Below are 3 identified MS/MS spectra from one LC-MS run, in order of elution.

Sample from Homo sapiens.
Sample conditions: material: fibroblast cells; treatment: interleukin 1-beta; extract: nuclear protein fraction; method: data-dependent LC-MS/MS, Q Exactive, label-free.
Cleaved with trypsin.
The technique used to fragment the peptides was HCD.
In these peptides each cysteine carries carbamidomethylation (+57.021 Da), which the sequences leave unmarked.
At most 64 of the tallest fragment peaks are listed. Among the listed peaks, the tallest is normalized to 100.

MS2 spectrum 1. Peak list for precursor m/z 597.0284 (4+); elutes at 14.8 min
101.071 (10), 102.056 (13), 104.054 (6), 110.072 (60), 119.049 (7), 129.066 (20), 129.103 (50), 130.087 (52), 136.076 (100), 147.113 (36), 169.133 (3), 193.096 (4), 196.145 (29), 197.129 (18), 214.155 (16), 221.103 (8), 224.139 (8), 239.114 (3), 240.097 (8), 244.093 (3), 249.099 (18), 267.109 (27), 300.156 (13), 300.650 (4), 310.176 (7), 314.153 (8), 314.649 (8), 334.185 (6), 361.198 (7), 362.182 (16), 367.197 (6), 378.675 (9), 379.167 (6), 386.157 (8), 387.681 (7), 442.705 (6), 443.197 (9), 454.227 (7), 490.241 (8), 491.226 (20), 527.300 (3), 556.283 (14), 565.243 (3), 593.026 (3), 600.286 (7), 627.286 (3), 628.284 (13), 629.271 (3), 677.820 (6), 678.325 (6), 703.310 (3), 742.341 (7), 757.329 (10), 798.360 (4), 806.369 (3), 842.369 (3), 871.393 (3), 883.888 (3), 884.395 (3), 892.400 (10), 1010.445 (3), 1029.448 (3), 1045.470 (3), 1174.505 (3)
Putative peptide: QIHEHEQENELREQMSGYK
Confidence: 99%
Other contenders: none found
Fragment matches:
147.11,y1
310.18,y2
367.20,y3
454.23,y4
842.37,y7
556.28,y9(2+)
677.82,y11(2+)
742.34,y12(2+)
806.37,y13(2+)
387.68,b6(2+)
129.10,y1-H2O
130.09,y1-NH3
224.14,b2-H2O
361.20,b3-H2O
362.18,b3-NH3
490.24,b4-H2O
491.23,b4-NH3
628.28,b5-NH3
314.15,b5-H2O(2+)
314.65,b5-NH3(2+)
757.33,b6-NH3
378.68,b6-H2O(2+)
379.17,b6-NH3(2+)
884.40,b7-H2O
442.71,b7-H2O(2+)
443.20,b7-NH3(2+)
629.27,b10-NH3(2+)
892.40,b14-NH3(2+)
1029.45,b17-H2O(2+)
101.07,a1
214.16,a2
239.11,int HE-CO
244.09,int EN
249.10,int HE-H2O
267.11,int HE
102.06,immonium E
104.05,immonium M
110.07,immonium H
136.08,immonium Y
678.33,y11(2+) M+1

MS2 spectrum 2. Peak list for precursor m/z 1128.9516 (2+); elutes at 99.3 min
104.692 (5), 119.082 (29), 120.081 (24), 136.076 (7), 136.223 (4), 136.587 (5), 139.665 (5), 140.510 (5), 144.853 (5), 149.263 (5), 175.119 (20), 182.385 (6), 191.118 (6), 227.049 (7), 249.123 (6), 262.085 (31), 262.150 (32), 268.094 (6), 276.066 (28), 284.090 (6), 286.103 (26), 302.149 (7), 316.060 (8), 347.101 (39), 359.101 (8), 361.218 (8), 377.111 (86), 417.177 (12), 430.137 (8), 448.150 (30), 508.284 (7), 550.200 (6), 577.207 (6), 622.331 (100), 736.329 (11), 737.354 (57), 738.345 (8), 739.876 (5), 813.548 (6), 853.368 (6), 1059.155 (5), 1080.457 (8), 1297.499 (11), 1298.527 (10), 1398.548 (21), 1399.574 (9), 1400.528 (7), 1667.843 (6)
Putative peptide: TCDAFTYTGCGGNDN(deam)NFVSR
Confidence: 90%
Other contenders: TCDAFTYTGCGGNDNN(deam)FVSR - 10%
Fragment matches (first sequence):
175.12,y1
262.15,y2
361.22,y3
508.28,y4
622.33,y5
737.35,y6
1080.46,y10
1297.50,y12
1398.55,y13
262.09,b2
377.11,b3
448.15,b4
359.10,b3-H2O
430.14,b4-H2O
577.21,b5-H2O
249.12,int FT
276.07,int CD
347.10,int CDA
120.08,immonium F
136.08,immonium Y

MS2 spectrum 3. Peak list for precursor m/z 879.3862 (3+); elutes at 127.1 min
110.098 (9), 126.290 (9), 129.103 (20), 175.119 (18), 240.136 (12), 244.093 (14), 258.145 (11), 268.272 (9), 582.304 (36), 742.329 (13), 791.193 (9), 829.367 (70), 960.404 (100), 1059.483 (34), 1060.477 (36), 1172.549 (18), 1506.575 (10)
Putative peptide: GSLSMDQGDDKSNELVMSCPYFR
Confidence: 90%
Other contenders: none found
Fragment matches:
175.12,y1
582.30,y4
742.33,y5
829.37,y6
960.40,y7
1059.48,y8
1172.55,y9
258.15,b3
240.14,b3-H2O
244.09,int DQ
1060.48,y8 M+1